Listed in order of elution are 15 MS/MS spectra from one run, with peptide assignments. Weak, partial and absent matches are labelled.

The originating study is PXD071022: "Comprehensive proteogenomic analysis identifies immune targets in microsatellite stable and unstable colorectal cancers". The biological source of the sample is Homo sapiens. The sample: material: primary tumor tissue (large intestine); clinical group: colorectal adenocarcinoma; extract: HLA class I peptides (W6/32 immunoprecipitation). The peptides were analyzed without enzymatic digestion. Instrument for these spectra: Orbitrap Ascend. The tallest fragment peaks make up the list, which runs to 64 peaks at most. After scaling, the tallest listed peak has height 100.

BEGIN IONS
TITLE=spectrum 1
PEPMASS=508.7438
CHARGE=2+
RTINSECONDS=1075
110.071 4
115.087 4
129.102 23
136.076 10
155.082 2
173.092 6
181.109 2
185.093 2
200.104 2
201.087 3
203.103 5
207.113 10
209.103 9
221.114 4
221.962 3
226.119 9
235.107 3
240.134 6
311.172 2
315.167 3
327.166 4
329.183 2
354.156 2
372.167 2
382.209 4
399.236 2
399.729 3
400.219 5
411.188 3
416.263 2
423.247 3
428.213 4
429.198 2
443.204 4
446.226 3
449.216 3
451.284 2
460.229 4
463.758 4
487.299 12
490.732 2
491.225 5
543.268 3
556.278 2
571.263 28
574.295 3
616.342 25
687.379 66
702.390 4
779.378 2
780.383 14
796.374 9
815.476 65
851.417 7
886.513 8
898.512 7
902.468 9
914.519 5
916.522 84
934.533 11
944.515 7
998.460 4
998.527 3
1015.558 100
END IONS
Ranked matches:
1. HAYAQPQTT (90%)
Elemental formula: C44H65N13O15; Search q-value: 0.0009; Measured neutral mass: 1015.473 Da; Order taken from the database: H1-A2, P6-Q7
Peak labels: H immonium = 110.071; Y immonium = 136.076; a2 = 181.109; y2-H2O = 203.103; b2 = 209.103; y2 = 221.114; b3-H2O = 354.156; b3 = 372.167; y4-H2O = 428.213; y4-NH3 = 429.198; b4 = 443.204; y4 = 446.226; b8(2+) = 449.216; a5 = 543.268; y5-H2O = 556.278; b5 = 571.263; b7 = 796.374
Probable second peptide in the scan: AEKAEAQRL, charge 2, m/z 508.28; its peaks: b2 = 201.087; b3 = 329.183; b4 = 400.219; y3 = 416.263; y4 = 487.299; y5 = 616.342; y6 = 687.379; y7 = 815.476; y8 = 944.515

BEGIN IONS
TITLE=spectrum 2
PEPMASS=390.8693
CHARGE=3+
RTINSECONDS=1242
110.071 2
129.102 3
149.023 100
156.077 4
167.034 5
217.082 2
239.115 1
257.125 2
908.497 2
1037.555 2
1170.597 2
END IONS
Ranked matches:
1. DEQKKWVTH (90%)
Elemental formula: C52H79N15O16; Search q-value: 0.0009; Measured neutral mass: 1169.586 Da; Order taken from the database: D1-V7
Peak labels: H immonium = 110.071; y1 = 156.077; a2 = 217.082; y2-H2O = 239.115; y2 = 257.125; y7-H2O = 908.497; y8-H2O = 1037.555; p = 1170.597

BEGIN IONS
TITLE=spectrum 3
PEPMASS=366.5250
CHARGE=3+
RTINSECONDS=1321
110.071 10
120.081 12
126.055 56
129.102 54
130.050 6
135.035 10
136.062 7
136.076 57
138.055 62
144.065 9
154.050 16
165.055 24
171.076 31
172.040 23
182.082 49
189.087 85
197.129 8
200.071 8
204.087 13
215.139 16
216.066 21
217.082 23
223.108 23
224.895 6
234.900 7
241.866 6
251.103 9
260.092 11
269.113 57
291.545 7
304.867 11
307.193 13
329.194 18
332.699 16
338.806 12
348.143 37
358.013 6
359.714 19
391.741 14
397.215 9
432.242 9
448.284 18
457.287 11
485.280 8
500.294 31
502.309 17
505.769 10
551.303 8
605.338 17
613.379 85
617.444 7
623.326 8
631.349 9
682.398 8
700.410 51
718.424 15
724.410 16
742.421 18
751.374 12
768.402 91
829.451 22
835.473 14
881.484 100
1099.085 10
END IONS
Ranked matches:
1. SEIGRSAKSY (98%)
Elemental formula: C46H76N14O17; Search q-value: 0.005; Measured neutral mass: 1096.553 Da; Order taken from the database: G4-A7
Peak labels: Y immonium = 136.076; y1 = 182.082; a2 = 189.087; b2 = 217.082; y2-H2O = 251.103; y2 = 269.113; y3 = 397.215; y8-H2O(2+) = 432.242; y9(2+) = 505.769; y7-NH3 = 751.374; y7 = 768.402; b8 = 829.451; y8 = 881.484

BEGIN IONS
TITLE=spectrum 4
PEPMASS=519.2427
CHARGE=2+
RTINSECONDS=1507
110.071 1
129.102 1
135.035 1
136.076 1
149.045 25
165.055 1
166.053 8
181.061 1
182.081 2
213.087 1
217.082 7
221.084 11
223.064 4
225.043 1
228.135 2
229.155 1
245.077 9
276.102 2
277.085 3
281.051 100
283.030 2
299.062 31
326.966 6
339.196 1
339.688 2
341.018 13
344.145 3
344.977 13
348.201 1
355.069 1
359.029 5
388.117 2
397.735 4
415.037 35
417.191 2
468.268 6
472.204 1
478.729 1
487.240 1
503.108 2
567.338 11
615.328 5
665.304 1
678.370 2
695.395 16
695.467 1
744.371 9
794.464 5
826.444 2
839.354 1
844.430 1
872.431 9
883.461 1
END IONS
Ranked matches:
1. MERVVEQM(ox) (90%)
Elemental formula: C41H72N12O15S2; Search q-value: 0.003; Measured neutral mass: 1036.471 Da; Order taken from the database: M1-R3
Peak labels: y1 = 166.053; y2-H2O = 276.102; y2-NH3 = 277.085; b3 = 417.191; p-CH4SO(2+) = 487.240; b5 = 615.328; b6 = 744.371; a7 = 844.430; b7 = 872.431
Probable second peptide in the scan: DEVQVVRGH, charge 2, m/z 519.77; its peaks: b2 = 245.077; b3 = 344.145; y4 = 468.268; b4 = 472.204; y5 = 567.338; y6 = 695.395; y7 = 794.464; b7 = 826.444; b8 = 883.461

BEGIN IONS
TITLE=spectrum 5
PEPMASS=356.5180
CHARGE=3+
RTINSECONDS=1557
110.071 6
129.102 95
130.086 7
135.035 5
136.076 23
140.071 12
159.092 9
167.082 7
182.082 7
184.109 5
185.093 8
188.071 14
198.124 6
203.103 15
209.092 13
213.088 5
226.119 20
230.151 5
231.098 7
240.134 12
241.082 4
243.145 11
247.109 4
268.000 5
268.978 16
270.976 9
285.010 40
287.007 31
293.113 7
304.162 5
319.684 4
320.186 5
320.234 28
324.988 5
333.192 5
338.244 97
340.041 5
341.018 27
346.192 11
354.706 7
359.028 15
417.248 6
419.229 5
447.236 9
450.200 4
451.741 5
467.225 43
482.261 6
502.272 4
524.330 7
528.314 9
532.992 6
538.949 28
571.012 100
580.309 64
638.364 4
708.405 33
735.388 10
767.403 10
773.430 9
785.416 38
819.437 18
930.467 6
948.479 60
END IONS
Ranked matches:
1. TEEKIREY (99%)
Elemental formula: C46H74N12O17; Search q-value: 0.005; Measured neutral mass: 1066.532 Da; Order taken from the database: T1-E2, R6-E7
Peak labels: Y immonium = 136.076; y1 = 182.082; a2 = 203.103; b2-H2O = 213.088; b2 = 231.098; y2-H2O = 293.113; y5-NH3(2+) = 346.192; y5(2+) = 354.706; y6(2+) = 419.229; y3-NH3 = 450.200; y3 = 467.225; y4 = 580.309; y5 = 708.405; y6-H2O = 819.437; y7-H2O = 948.479

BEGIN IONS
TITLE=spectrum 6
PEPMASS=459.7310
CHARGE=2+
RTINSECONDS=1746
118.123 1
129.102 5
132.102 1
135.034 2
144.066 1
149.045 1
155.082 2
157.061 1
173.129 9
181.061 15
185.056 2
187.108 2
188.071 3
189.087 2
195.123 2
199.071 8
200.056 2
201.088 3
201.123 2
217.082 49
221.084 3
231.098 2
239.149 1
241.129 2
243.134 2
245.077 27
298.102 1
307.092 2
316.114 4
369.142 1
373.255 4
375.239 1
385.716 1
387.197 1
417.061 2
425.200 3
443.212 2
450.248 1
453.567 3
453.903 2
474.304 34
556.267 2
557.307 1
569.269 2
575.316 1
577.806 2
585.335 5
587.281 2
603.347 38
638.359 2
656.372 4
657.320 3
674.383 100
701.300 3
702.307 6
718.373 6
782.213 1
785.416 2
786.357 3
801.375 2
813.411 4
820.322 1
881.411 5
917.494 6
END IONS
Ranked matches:
1. DEAETRVV (99%)
Elemental formula: C37H63N11O16; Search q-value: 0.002; Measured neutral mass: 917.447 Da; Order taken from the database: D1-E2
Peak labels: EA internal = 201.088; a2 = 217.082; ET internal = 231.098; b2 = 245.077; b3-H2O = 298.102; b3 = 316.114; y3 = 373.255; ETR internal = 387.197; y4 = 474.304; y5-H2O = 585.335; y5 = 603.347; y6-H2O = 656.372; y6 = 674.383; b6 = 702.307; y7-H2O = 785.416; b7 = 801.375

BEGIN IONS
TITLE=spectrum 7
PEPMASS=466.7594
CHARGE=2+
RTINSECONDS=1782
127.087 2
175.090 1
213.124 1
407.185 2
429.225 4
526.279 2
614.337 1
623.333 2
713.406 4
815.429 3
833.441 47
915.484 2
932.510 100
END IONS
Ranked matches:
1. AMTRAQRV (60%)
Measured neutral mass: 931.504 Da
Peak labels: a2 = 175.090; y6-NH3 = 713.406; b7 = 815.429; p = 932.510

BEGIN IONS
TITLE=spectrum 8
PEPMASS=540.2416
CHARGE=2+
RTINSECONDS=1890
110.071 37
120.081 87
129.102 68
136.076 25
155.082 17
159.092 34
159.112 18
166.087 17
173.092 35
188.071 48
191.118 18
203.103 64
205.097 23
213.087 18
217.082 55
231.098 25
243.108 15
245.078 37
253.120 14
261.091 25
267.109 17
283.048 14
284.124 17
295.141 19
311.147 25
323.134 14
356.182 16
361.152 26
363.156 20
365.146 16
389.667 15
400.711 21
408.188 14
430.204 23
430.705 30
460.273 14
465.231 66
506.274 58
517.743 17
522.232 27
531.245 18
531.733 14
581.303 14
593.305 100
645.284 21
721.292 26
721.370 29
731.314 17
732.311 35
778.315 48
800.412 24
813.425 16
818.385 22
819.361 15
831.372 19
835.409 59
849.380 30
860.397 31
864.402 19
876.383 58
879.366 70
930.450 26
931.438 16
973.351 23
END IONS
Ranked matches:
1. DENQSPRSF (99%)
Elemental formula: C44H66N14O18; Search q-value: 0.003; Measured neutral mass: 1078.469 Da; Order taken from the database: D1-E2, P6-R7
Peak labels: F immonium = 120.081; y1 = 166.087; a2 = 217.082; b2 = 245.078; y2 = 253.120; y4 = 506.274; p-NH3(2+) = 531.733; y5 = 593.305; y6 = 721.370; y7-NH3 = 818.385; y7 = 835.409

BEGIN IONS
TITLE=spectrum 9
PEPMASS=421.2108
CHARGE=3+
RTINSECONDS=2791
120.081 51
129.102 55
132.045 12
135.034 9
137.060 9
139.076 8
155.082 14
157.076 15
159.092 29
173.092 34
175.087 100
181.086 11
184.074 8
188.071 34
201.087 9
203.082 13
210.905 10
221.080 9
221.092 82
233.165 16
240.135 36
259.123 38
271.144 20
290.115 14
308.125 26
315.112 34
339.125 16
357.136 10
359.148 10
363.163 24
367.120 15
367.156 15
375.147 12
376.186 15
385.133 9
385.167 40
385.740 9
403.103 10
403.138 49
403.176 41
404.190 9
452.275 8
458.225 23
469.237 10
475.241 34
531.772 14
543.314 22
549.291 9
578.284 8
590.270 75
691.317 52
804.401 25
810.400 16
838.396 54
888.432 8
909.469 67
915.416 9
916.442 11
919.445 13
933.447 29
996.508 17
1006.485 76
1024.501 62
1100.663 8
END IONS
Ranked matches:
1. AEKELTDRNW (99%)
Elemental formula: C54H84N16O19; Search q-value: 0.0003; Measured neutral mass: 1260.611 Da; Order taken from the database: A1-E2, R8-W10
Peak labels: W immonium = 159.092; a2 = 173.092; b2 = 201.087; b4 = 458.225; y3 = 475.241; y4 = 590.270; y5 = 691.317; y6 = 804.401; y7 = 933.447

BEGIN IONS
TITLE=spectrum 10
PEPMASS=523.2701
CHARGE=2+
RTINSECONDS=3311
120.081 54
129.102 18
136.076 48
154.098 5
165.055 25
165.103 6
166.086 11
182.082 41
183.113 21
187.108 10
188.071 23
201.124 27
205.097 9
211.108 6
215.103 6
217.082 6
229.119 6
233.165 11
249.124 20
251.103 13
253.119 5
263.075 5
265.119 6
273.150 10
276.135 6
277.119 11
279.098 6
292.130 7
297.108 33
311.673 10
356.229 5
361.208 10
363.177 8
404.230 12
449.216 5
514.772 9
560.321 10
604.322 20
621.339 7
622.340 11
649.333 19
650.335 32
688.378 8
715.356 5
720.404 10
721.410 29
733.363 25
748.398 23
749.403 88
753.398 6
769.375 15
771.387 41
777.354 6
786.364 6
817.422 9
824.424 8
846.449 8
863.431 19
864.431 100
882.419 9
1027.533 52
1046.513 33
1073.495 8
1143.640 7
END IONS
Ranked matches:
1. EVEGAGVKAW (90%)
Elemental formula: C47H72N12O15; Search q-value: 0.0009; Measured neutral mass: 1044.526 Da; Order taken from the database: E1-V2, G4-A5, G6-V7
Peak labels: a2 = 201.124; y1 = 205.097; b2-H2O = 211.108; b2 = 229.119; y2 = 276.135; y3 = 404.230; y5 = 560.321; y7 = 688.378; y8 = 817.422; b9-NH3 = 824.424
Probable second peptide in the scan: YERSIVDY, charge 2, m/z 522.75; its peaks: y1 = 182.082; y2 = 297.108; b3 = 449.216; b5 = 649.333; b6 = 748.398; b7 = 863.431

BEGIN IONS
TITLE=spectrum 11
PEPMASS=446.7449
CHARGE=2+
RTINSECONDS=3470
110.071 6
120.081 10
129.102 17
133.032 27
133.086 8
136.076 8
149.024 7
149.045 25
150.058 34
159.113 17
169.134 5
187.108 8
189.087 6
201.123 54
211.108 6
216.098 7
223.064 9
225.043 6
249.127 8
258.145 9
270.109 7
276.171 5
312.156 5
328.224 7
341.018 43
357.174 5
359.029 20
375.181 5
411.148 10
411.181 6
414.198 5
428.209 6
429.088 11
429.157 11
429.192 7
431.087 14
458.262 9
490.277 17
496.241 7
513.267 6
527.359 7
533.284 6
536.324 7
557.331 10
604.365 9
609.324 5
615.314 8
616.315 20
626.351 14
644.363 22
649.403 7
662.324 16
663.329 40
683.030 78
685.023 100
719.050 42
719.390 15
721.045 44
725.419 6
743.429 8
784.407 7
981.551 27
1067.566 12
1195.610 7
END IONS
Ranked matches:
1. SEKLVSVM (90%)
Elemental formula: C38H69N9O13S; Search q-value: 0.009; Measured neutral mass: 891.475 Da; Order taken from the database: S1-L4
Peak labels: y1 = 150.058; a2 = 189.087; y2 = 249.127; b4 = 458.262; b5 = 557.331; b6-H2O = 626.351; b6 = 644.363; b7-H2O = 725.419; b7 = 743.429

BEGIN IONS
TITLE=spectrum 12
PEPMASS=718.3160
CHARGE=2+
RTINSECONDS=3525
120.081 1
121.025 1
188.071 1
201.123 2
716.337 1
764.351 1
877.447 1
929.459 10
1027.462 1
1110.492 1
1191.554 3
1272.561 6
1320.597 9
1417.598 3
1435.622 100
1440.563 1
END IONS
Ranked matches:
1. DEFDGRSFRSGY (90%)
Elemental formula: C62H86N18O22; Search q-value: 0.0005; Measured neutral mass: 1434.617 Da; Order taken from the database: F3-D4, G5-R6, S7-R9, S10-Y12
Peak labels: F immonium = 120.081; y6 = 716.337; y8 = 929.459; y9-NH3 = 1027.462; b9 = 1110.492; y10 = 1191.554; y11 = 1320.597; p = 1435.622

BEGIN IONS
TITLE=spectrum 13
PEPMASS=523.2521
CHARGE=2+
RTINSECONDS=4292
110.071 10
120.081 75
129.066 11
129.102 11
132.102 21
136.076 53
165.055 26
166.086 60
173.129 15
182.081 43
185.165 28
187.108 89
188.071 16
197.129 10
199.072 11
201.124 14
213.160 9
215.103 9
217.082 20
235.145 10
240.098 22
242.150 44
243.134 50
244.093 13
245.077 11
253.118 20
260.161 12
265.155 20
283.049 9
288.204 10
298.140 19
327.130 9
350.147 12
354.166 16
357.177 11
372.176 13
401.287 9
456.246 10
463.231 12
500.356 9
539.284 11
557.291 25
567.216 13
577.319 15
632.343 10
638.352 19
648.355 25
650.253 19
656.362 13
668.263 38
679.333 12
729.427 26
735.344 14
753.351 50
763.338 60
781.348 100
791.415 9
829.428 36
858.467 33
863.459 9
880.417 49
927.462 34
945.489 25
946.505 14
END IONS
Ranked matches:
1. DEGHQTLVF (99%)
Elemental formula: C46H68N12O16; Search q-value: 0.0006; Measured neutral mass: 1044.490 Da; Order taken from the database: D1-E2, G3-Q5
Peak labels: H immonium = 110.071; F immonium = 120.081; y1 = 166.086; a2 = 217.082; b2 = 245.077; y2 = 265.155; b5 = 567.216; b6-H2O = 650.253; b6 = 668.263; a7 = 753.351; b7-H2O = 763.338; b7 = 781.348; b8 = 880.417

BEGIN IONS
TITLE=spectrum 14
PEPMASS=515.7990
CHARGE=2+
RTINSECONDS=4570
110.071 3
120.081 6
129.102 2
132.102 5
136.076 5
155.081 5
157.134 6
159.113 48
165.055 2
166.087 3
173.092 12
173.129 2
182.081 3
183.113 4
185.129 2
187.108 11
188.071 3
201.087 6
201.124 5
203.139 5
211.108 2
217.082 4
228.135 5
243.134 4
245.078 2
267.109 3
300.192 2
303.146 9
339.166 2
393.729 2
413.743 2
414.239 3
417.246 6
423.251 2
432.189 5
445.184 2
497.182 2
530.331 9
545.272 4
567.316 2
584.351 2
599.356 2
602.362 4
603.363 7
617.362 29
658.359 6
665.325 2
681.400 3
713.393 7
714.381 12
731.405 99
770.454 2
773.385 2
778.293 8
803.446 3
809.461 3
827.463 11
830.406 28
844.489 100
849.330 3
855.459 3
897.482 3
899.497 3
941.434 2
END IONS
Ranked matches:
1. SVINSIREI (99%)
Elemental formula: C44H79N13O15; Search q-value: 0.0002; Measured neutral mass: 1029.583 Da; Order taken from the database: S1-V2
Peak labels: y1 = 132.102; a2 = 159.113; SI-CO internal = 173.129; SI-H2O internal = 183.113; b2 = 187.108; SI internal = 201.124; IN internal = 228.135; y2-H2O = 243.134; b3 = 300.192; y7-H2O(2+) = 413.743; b4 = 414.239; y3 = 417.246; y4 = 530.331; y5-H2O = 599.356; y5 = 617.362; y6-H2O = 713.393; y6-NH3 = 714.381; y6 = 731.405; b7 = 770.454; y7-NH3 = 827.463; y7 = 844.489; b8 = 899.497
Probable second peptide in the scan: AEGDLIEHF, charge 2, m/z 515.75; its peaks: y1 = 166.087; b2 = 201.087; y2 = 303.146; y3 = 432.189; y4 = 545.272; y5 = 658.359; y6 = 773.385; y7 = 830.406

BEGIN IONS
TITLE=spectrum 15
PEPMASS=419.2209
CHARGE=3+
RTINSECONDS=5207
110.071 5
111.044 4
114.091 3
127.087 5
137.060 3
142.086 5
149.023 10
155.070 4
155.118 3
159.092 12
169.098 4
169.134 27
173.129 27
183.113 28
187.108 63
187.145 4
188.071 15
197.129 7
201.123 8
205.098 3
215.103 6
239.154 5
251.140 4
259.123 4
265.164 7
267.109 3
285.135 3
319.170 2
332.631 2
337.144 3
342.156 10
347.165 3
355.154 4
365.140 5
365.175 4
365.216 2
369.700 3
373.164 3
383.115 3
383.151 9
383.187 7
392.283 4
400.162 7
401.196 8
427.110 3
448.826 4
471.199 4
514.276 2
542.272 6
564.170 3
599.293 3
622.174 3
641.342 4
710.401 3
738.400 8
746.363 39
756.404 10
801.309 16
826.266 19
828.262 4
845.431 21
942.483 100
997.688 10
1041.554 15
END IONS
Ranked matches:
1. DVVPVFKEHW (99%)
Elemental formula: C61H86N14O15; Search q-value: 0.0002; Measured neutral mass: 1254.641 Da; Order taken from the database: D1-V2
Peak labels: H immonium = 110.071; W immonium = 159.092; VP-CO internal = 169.134; a2 = 187.108; VP internal = 197.129; y1 = 205.098; b2 = 215.103; EH internal = 267.109; y2 = 342.156; y5-NH3(2+) = 365.175; y3 = 471.199; FKEH internal = 542.272; y4 = 599.293; y5 = 746.363; y6 = 845.431; y7 = 942.483; y8 = 1041.554